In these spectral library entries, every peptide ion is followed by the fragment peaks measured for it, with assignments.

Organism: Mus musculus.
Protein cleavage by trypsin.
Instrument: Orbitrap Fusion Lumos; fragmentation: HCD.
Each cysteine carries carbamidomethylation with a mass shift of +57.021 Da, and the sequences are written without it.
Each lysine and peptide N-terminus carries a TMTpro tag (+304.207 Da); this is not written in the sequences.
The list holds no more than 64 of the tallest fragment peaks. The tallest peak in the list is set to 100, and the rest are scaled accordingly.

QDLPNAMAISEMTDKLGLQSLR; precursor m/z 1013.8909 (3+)
661.384 : 100 (b3)
548.301 : 96 (b2)
178.265 : 58
178.255 : 45
472.263 : 31
609.897 : 25 (y8(2+))
212.103 : 25 (int PN)
943.521 : 23 (b6)
433.273 : 22 (b1)
230.170 : 21
673.398 : 21 (y6)
1190.639 : 21
283.141 : 20 (int PNA)
175.119 : 19 (y1)
305.215 : 19 (whole tag)
1442.265 : 18
1219.783 : 18 (y8+i)
1145.595 : 17 (b8)
1218.785 : 16 (y8)
1781.972 : 15 (y13)
786.485 : 12 (y7)
436.745 : 12
1247.188 : 12
633.390 : 11 (a3)
375.236 : 11 (y3)
388.287 : 11
1074.555 : 10 (b7)
872.480 : 10 (b5)
783.956 : 9
1435.865 : 9
477.269 : 9
1929.456 : 9
1566.896 : 8
451.320 : 8
1063.669 : 8
1441.759 : 8
565.361 : 7
158.964 : 7
1428.726 : 7
485.218 : 7 (int PNAMA)
331.196 : 7
650.609 : 6
511.253 : 6
715.525 : 6
841.445 : 6
781.578 : 6
1434.804 : 6
338.897 : 6
476.221 : 6
158.093 : 5 (y1-NH3)
554.741 : 5
445.516 : 5
185.726 : 5
177.578 : 5
198.403 : 5
186.631 : 5
137.958 : 5
123.774 : 4
138.055 : 4
118.146 : 4
125.404 : 4
124.919 : 4
104.833 : 3
103.403 : 3
Conf.: 99%

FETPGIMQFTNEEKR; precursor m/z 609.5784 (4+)
355.070 : 100
299.062 : 16
239.095 : 16
836.447 : 11 (b5)
682.374 : 10 (b3)
743.887 : 10 (y9(2+))
415.037 : 9
221.084 : 8
285.010 : 8
678.366 : 8 (y8(2+))
581.326 : 7 (b2)
614.337 : 7 (y7(2+))
418.995 : 6
373.081 : 6
167.055 : 4
669.855 : 4 (y8-NH3(2+))
451.321 : 4
452.285 : 4 (b1)
828.939 : 3 (y11(2+))
281.051 : 3
178.258 : 3
489.056 : 3
949.532 : 3 (b6)
120.081 : 3 (F immonium)
540.803 : 3 (y6(2+))
155.081 : 3
371.101 : 3
649.367 : 3
508.343 : 2
607.412 : 2
494.242 : 2
149.045 : 2
664.362 : 2 (b3-H2O)
877.968 : 2
493.240 : 2
305.215 : 2 (whole tag)
230.170 : 2
400.985 : 2
268.166 : 2 (int PGI)
344.977 : 2
915.422 : 2
638.345 : 2
175.119 : 1 (y1)
104.053 : 1 (M immonium)
814.377 : 1
800.431 : 1 (y10(2+))
240.171 : 1
1332.642 : 1
578.330 : 1
260.107 : 1
654.379 : 1 (a3)
388.289 : 1
918.506 : 1
1080.587 : 1
669.359 : 1 (y8-H2O(2+))
667.305 : 1
1331.649 : 1
359.029 : 1
Conf.: 99%

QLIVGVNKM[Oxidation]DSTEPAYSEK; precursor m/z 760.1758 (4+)
667.395 : 100 (y3)
451.320 : 77 (y1)
546.357 : 70 (b2)
659.442 : 67 (b3)
998.549 : 54 (y6)
815.532 : 51 (b5)
580.362 : 50 (y2)
830.454 : 44 (y4)
758.510 : 38 (b4)
136.076 : 37 (Y immonium)
169.097 : 35 (int PA)
433.273 : 34 (b1)
1020.567 : 32 (b13(2+))
299.062 : 29
730.976 : 29 (b8(2+))
178.265 : 26
499.779 : 24 (y6(2+))
141.102 : 23 (int PA-CO)
901.494 : 21 (y5)
230.170 : 20
388.289 : 20
305.215 : 19 (whole tag)
1362.710 : 17
830.010 : 17
862.008 : 16 (b10(2+))
914.601 : 15 (b6)
178.255 : 15
359.029 : 13
330.224 : 13
408.270 : 12
301.059 : 12
905.528 : 11 (b11(2+))
988.567 : 11
361.026 : 11
332.161 : 11 (int PAY)
716.980 : 11
487.654 : 10
627.360 : 10
417.035 : 9
631.449 : 9 (a3)
677.884 : 9
804.496 : 8 (b9(2+))
379.758 : 8
355.070 : 8
809.416 : 8 (int NKM[Oxidation]D)
873.525 : 8
1011.565 : 8 (b13-H2O(2+))
956.049 : 8 (b12(2+))
251.102 : 7 (int YS)
1072.616 : 7
924.046 : 7
1062.547 : 7 (y13(2+))
1028.646 : 7 (b7)
772.495 : 7
649.384 : 7 (y3-H2O)
490.772 : 6 (y6-H2O(2+))
415.037 : 6
1006.566 : 6
239.095 : 6
167.055 : 6
263.069 : 6 (int M[Oxidation]D)
562.351 : 6 (y2-H2O)
357.068 : 6
751.423 : 6
Conf.: 99%